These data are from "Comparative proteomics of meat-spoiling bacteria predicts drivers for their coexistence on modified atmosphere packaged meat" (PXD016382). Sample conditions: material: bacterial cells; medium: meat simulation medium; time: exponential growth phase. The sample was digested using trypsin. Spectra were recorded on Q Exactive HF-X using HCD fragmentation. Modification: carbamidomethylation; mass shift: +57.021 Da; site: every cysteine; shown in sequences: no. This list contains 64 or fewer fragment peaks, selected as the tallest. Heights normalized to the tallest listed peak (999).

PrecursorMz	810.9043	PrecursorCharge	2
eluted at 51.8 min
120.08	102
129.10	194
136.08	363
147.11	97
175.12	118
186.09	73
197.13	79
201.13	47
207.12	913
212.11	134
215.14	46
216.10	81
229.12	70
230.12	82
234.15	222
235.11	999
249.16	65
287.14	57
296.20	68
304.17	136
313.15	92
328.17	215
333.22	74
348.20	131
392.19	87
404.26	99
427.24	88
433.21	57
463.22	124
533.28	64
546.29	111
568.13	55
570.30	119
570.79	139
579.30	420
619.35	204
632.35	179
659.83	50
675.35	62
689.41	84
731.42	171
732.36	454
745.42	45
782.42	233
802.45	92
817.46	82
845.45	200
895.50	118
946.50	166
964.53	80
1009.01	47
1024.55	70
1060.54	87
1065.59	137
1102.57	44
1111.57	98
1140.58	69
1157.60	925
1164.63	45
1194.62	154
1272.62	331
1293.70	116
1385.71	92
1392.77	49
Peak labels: y1 175.12, b2 216.10, imm(F) 120.08
Peptide matches:
* QSIGNQFIEWADGR - 45%
* SNDKGMVDVDDLRR at M+1 - 5%
Different peptides fit this precursor.
Precursor neutral mass: 1619.794 Da